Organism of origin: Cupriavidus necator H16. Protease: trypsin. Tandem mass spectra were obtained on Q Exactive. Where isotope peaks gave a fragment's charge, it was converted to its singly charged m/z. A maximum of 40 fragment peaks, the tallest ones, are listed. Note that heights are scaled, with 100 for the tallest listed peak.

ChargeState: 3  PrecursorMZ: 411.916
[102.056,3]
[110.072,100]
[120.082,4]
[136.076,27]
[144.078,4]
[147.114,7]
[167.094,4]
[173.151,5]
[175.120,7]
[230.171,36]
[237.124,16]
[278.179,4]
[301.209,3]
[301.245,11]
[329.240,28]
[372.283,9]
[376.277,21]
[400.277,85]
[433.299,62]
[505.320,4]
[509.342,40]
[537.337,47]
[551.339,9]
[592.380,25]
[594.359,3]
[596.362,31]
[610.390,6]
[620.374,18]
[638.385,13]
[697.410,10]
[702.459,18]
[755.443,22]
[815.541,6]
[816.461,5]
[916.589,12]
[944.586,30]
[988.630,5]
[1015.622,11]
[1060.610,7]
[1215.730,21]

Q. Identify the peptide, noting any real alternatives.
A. [TMT6plex]-VAHTYGK[TMT6plex]
Probability: 0.99

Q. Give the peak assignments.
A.
imm H	110.07
imm Y	136.08
whole tag	230.17
a1	301.25
b1	329.24
a2	372.28
y1	376.28
b2	400.28
y2	433.30
a3	509.34
b3	537.34
y3	596.36
a4	610.39
b4-H2O	620.37
b4	638.39
y4	697.41
y5-H2O	816.46

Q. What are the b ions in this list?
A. b1, b2, b3 and b4.